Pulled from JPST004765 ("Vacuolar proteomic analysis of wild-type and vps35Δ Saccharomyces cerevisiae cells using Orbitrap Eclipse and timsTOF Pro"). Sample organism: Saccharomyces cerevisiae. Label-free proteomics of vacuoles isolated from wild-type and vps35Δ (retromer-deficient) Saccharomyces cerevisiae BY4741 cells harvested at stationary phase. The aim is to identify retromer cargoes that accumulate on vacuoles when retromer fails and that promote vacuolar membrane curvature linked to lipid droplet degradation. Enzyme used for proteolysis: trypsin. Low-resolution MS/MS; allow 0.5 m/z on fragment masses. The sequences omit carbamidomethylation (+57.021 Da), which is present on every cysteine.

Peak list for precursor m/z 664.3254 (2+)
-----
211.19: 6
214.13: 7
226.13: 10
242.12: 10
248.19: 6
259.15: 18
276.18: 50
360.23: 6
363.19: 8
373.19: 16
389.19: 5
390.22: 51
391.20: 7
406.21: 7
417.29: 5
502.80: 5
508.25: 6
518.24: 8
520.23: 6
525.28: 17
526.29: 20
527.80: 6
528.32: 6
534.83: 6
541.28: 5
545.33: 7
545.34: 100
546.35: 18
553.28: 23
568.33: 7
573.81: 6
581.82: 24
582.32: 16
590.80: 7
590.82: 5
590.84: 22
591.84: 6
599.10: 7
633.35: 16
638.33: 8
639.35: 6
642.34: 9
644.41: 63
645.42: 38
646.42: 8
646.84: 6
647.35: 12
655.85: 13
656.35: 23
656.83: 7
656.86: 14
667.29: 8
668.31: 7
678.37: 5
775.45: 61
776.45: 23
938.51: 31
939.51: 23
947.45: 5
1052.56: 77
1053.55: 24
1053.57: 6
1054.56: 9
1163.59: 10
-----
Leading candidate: FQNYMVQLER (very strong)
Modified residues: none
Molecular formula: C59H90N16O17S
Cleavages seen: 7 of 9
Source protein: Vacuolar morphogenesis protein 6 (VAM6, Q07468)
Position in protein: 457-466
Labelled peaks: a2 248.19, b2-NH3 259.15, b2 276.18, b3-NH3 373.19, b3 390.22, b3 iso1 391.20, y3 417.29, a4 525.28, y4-NH3 528.32, y4 545.34, y4 iso1 546.35, b4 553.28, y9-H2O++ 581.82, y9++ 590.84, y5 644.41, b5-NH3 667.29, y6 775.45, y6 iso1 776.45, y7 938.51, y7 iso1 939.51, y8 1052.56, y8 iso1 1053.55, y9-NH3 1163.59